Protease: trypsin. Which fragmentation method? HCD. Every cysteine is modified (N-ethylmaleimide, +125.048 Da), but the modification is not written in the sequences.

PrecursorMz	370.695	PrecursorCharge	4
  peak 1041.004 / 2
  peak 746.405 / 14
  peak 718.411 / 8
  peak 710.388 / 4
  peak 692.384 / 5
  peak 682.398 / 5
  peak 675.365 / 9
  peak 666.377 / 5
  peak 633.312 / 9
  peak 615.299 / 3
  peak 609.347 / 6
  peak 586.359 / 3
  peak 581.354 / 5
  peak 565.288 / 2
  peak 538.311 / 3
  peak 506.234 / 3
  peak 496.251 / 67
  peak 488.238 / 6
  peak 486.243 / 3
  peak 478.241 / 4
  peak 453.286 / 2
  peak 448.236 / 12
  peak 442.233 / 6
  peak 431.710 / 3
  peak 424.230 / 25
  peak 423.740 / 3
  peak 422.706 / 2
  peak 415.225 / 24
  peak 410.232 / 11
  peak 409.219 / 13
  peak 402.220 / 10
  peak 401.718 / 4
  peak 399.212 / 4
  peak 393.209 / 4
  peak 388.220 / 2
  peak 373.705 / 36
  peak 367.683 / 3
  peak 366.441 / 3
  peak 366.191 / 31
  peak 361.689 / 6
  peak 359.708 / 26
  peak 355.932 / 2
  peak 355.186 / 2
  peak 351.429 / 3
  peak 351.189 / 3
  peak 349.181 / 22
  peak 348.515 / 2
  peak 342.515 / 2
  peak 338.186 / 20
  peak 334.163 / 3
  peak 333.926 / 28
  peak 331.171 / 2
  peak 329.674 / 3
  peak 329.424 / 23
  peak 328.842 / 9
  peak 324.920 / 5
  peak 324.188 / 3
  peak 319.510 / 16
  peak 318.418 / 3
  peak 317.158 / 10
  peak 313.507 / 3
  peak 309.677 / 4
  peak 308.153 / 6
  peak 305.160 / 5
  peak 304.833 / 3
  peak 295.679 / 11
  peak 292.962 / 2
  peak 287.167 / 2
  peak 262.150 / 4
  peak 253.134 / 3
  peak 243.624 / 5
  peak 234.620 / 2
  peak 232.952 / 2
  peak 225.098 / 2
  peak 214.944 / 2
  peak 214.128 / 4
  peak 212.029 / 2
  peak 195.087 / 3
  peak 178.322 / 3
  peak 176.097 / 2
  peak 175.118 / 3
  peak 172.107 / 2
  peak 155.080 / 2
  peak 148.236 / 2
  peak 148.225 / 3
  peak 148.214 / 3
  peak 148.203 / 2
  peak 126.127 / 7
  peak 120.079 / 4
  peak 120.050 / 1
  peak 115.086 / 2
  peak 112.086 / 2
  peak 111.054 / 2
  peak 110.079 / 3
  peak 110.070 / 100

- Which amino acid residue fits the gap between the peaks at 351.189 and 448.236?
  The gap equals 97.047 and corresponds to proline (P), which has a residue mass of 97.053.

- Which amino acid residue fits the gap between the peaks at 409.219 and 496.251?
  Difference 87.032, in line with serine (S) (residue mass 87.032).

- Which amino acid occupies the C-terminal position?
  F (phenylalanine).

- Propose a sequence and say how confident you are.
  HGRPGIGATHSSRF
Chance of being right: 99%
Could also be: none

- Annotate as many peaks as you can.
  409.22 y3 +SRF, 496.25 y4 +S, 633.31 y5 +H, 317.16 y5^2+, 367.68 y6^2+ +T, 431.71 y8^2+ +GA, 565.29 y11^2+ +PGI, 195.09 b2 +HG, 351.19 b3 +R, 176.10 b3^2+, 448.24 b4 +P, 253.13 b5^2+ +G, 309.68 b6^2+ +I, 675.37 b7 +G, 338.19 b7^2+, 746.41 b8 +A, 373.71 b8^2+, 424.23 b9^2+ +T, 328.84 b10^3+ +H, 305.16 y2-NH3, 478.24 y4-H2O, 615.30 y5-H2O, 308.15 y5-H2O^2+, 422.71 y8-H2O^2+, 334.16 b3-NH3, 488.24 b5-NH3, 329.67 b7-NH3^2+, 415.23 b9-H2O^2+, 718.41 a8, 366.19 parent-H2O^4+, 366.44 parent-NH3^4+, 155.08 int. PG, 214.13 int. GR, 225.10 int. HS, 331.17 int. SSR, 110.07 imm(H), 112.09 imm(R-NH3), 120.08 imm(F)

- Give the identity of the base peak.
  m/z 110.070 is imm(H): the immonium ion of histidine.

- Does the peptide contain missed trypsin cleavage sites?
  1 skipped, after R13.

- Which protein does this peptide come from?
  40S ribosomal protein s15 (Rt10032_c03g1631, A0A511KDW7, Rhodotorula toruloides), residues 132 to 145; the same sequence is also encoded elsewhere (other genes: 1).

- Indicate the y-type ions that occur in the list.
  y3, y4, y5, y6, y8 and y11.